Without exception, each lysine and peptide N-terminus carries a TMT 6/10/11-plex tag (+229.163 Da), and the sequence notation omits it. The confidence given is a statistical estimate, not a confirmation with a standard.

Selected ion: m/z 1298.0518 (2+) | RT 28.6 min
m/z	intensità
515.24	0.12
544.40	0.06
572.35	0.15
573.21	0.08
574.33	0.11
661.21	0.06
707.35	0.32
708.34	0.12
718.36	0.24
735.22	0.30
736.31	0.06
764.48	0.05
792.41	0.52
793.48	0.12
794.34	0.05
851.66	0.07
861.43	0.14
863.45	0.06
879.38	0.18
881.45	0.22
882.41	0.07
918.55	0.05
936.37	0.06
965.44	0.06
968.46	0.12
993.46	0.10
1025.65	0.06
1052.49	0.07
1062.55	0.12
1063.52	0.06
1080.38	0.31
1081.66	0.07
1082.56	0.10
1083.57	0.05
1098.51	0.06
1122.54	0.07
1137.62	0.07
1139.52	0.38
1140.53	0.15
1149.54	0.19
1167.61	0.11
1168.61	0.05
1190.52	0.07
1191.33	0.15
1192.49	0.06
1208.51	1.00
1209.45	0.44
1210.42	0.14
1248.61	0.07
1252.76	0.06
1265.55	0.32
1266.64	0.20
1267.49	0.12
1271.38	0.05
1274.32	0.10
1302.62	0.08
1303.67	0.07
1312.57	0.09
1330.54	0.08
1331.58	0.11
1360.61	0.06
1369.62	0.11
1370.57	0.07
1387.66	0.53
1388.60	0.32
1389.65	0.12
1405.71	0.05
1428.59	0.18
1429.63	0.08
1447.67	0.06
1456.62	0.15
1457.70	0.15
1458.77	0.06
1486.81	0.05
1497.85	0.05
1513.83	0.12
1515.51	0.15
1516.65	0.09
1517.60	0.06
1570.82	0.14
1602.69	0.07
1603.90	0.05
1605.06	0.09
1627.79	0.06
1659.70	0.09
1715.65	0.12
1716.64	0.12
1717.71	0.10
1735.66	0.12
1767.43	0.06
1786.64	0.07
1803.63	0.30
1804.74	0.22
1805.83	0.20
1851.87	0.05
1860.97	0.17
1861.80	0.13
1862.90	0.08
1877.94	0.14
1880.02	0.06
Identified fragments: y8 = 574.33, y9 = 661.21, y10 = 718.36, y11 = 881.45, y12 = 968.46, y14 = 1082.56, y15 = 1139.52, y16 = 1208.51, y17 = 1265.55, y18 = 1428.59, y19 = 1515.51, y20 = 1602.69, y21 = 1659.70, y23 = 1803.63, b5 = 515.24, b6 = 572.35, b8 = 792.41, b9 = 879.38, b10 = 936.37, b11 = 993.46, b12 = 1080.38, b13 = 1167.61, b14 = 1330.54, b15 = 1387.66, b16 = 1456.62, b18 = 1570.82, b19 = 1627.79, b21 = 1877.94, y11-H2O = 863.45, y15-NH3 = 1122.54, y16-H2O = 1190.52, y23-NH3 = 1786.64, b9-H2O = 861.43, b10-H2O = 918.55, b12-H2O = 1062.55, b13-H2O = 1149.54, b14-H2O = 1312.57, b15-H2O = 1369.62, a6 = 544.40, a7 = 707.35, a8 = 764.48, a11 = 965.44, a12 = 1052.49, a14 = 1302.62, b8 isotope = 793.48, y11 isotope = 882.41, y14 isotope = 1083.57, y15 isotope = 1140.53, b13 isotope = 1168.61, y16 isotope = 1209.45, y17 isotope = 1266.64, b15-H2O isotope = 1370.57, b15 isotope = 1388.60, y18 isotope = 1429.63, b16 isotope = 1457.70, y19 isotope = 1516.65, y23 isotope = 1804.74
What it could be:
1. GGGGGGYGSGGSSYGS[Dehydrated]GGGSYGSGGGGGGGR (90%)
Mods: dehydration on S16
Calculated monoisotopic mass: 2594.0969 Da
Precursor mass error: -3.0 ppm
Measured neutral mass: 2594.089 Da
Residues whose order the peaks leave open: G1-G5, Y7-G8, G24-R31

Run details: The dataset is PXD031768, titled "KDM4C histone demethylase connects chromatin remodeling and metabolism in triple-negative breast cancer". The sample analysed here came from Homo sapiens. Sample conditions: extract: KDM4C chromatin immunoprecipitation (RIME). The protein sample was treated with trypsin for digestion. Peptides were fragmented with CID and the spectra were recorded on LTQ Orbitrap Velos. Expect fragment mass errors of up to 0.5 m/z.